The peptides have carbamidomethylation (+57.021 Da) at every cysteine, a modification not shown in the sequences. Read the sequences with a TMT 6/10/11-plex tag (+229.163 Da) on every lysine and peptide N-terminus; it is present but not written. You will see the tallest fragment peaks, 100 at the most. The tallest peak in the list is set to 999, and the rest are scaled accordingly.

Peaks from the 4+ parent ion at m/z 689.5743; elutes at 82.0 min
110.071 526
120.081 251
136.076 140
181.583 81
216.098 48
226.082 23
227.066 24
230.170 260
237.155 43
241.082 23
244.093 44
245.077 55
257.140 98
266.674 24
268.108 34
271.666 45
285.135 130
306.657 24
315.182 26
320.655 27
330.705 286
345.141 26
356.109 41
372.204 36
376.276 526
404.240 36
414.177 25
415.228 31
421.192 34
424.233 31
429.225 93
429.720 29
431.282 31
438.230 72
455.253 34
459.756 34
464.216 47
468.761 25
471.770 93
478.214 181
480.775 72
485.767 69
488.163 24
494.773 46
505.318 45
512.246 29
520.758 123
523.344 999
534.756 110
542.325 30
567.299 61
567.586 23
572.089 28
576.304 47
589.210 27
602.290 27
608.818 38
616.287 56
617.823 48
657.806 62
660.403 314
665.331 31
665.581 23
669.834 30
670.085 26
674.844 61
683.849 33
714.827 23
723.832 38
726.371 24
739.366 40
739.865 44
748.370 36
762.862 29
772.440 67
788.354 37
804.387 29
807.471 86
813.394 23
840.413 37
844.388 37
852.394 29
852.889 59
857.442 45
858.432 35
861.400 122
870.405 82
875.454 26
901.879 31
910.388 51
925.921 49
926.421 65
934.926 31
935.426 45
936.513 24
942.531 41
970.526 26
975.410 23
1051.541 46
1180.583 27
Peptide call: SRS(+79.97)SNNIYTNEEDEFHFK - 70% or S(+79.97)RSSNNIYTNEEDEFHFK - 25%
Positional isomers that this scan does not fully resolve.
From protein: Novel putative transporter 1, putative (PF3D7_0104800, Q8I291)
Residues: 259-276
Neutral mass: 2754.268 Da
Peak assignments (best match): immonium H at 110.071 | immonium F at 120.081 | immonium Y at 136.076 | internal TN at 216.098 | internal NE-H2O at 226.082 | internal ED-H2O at 227.066 | whole tag at 230.170 | b2^2+ at 237.155 | internal NE at 244.093 | internal ED at 245.077 | internal FH-CO at 257.140 | b3-H3PO4^2+ at 271.666 | internal FH at 285.135 | b4-H3PO4^2+ at 315.182 | b3^2+ at 320.655 | y3^2+ at 330.705 | internal TNE at 345.141 | b5-H3PO4^2+ at 372.204 | y1 at 376.276 | y4^2+ at 404.240 | internal EFH at 414.177 | b5^2+ at 421.192 | b6-H3PO4^2+ at 429.225 | y5-H2O^2+ at 459.756 | y5^2+ at 468.761 | b6^2+ at 478.214 | b7-H3PO4^2+ at 485.767 | internal NEED at 488.163 | y2 at 523.344 | b7^2+ at 534.756 | b3-H3PO4 at 542.325 | b8-H3PO4^2+ at 567.299 | b8^2+ at 616.287 | b9-H3PO4^2+ at 617.823 | b9-H2O^2+ at 657.806 | y3 at 660.403 | b10-H3PO4^2+ at 674.844 | b10-H2O^2+ at 714.827 | b10^2+ at 723.832 | b11-H3PO4^2+ at 739.366 | b11-H3PO4^2+ M+1 at 739.865 | y10^2+ at 762.862 | b11^2+ at 788.354 | y4 at 807.471 | y11^2+ at 844.388 | b6-H3PO4 at 857.442 | b13-H3PO4^2+ at 861.400 | b13-NH3^2+ at 901.879 | b13^2+ at 910.388 | b14-H3PO4^2+ at 925.921 | b14-H3PO4^2+ M+1 at 926.421 | y5 at 936.513 | b7-H3PO4 at 970.526 | y6 at 1051.541 | y7 at 1180.583

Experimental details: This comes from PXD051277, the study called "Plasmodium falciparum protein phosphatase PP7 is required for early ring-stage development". Derived from Plasmodium falciparum 3D7. Saponin-lysed schizont pellets, urea lysis, LysC/trypsin digestion, TMT10plex labelling and pooling, SMOAC (TiO2 then Fe-NTA) phosphopeptide enrichment, basic reversed-phase fractionation; Orbitrap Eclipse with HCD MS2 or SPS-MS3 acquisition. The sample: strain: 3D7 DiCre PP7-HA:loxP; material: schizonts (saponin-lysed parasite pellet); medium: RPMI 1640 with Albumax II in human erythrocytes; extract: SMOAC phosphopeptide enrichment, basic reversed-phase fractionation; tmt channels: vehicle (DMSO) vs rapamycin-induced PP7 disruption, 5 each; fraction: fraction 4. Protease for the digest: trypsin. Mass spectrometer: Orbitrap Eclipse. Fragmentation method: HCD.